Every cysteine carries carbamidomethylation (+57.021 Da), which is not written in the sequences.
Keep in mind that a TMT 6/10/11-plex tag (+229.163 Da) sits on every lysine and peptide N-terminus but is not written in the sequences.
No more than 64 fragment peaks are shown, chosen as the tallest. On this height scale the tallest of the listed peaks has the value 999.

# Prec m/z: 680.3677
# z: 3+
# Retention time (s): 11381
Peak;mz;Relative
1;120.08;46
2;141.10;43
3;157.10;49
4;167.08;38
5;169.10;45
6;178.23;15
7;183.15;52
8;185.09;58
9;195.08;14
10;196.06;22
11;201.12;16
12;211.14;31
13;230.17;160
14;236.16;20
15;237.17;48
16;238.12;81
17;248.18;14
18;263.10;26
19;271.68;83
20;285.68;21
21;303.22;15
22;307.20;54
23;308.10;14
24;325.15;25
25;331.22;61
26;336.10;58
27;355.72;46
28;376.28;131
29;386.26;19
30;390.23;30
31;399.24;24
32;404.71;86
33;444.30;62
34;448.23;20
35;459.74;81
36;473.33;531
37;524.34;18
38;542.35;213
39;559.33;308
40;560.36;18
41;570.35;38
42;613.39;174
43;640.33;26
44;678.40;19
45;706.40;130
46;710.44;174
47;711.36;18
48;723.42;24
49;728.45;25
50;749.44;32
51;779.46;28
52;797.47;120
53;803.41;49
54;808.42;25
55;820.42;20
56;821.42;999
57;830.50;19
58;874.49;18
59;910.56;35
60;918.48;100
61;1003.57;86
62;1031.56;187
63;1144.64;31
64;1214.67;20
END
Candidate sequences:
1. TLDFDPLLSPAS(ph)PK (prob. 99%)
Modified residues: phosphorylation on S12
Formula: C85[13C]8H150N17[15N]2O29P
Precursor error: +0.9 ppm
Explained intensity: 88%
Bonds covered: 13 of 13
From protein: Akirin-2 (Akirin2, B1AXD8)
Location: 10-23
Interpreted peaks:
821.42 → b5
473.33 → y2
559.33 → b3
542.35 → y3-H3PO4
1031.56 → b7
710.44 → y5-H3PO4
613.39 → y4-H3PO4
230.17 → intact tag
376.28 → y1
706.40 → b4
797.47 → y6-H3PO4
918.48 → b6
404.71 → y5++
1003.57 → a7
271.68 → y3-H3PO4++
444.30 → b2
331.22 → b1
336.10 → int. PAS(ph)
185.09 → int. SP
307.20 → y4-H3PO4++
183.15 → int. PL-CO
157.10 → int. SP-CO
803.41 → b5-H2O
237.17 → y2++
355.72 → y5-H3PO4++
120.08 → imm(F)
169.10 → int. PA
141.10 → int. PA-CO
167.08 → int. SP-H2O
910.56 → y7-H3PO4
1144.64 → b8
211.14 → int. PL
640.33 → y3
263.10 → int. DF
808.42 → y5
399.24 → y6-H3PO4++
448.23 → y6++
678.40 → a4
711.36 → y4
201.12 → int. LS
303.22 → a1

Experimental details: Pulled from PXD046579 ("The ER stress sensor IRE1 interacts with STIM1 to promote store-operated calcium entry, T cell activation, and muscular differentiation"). The material is from Mus musculus. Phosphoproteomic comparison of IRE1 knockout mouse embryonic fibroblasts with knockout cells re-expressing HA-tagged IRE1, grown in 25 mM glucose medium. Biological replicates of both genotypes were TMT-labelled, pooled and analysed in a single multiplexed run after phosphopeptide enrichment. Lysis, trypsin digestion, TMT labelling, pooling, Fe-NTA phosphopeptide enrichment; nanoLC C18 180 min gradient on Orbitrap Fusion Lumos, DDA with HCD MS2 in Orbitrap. Sample conditions: strain: mouse embryonic fibroblasts; material: cells; medium: 25 mM glucose medium; extract: Fe-NTA phosphopeptide enrichment; mixed genotypes: IRE1 knockout and IRE1 knockout with IRE1-HA re-expression. The enzyme used for digestion was trypsin. Fragmentation was carried out by HCD, with Orbitrap Fusion Lumos as the instrument.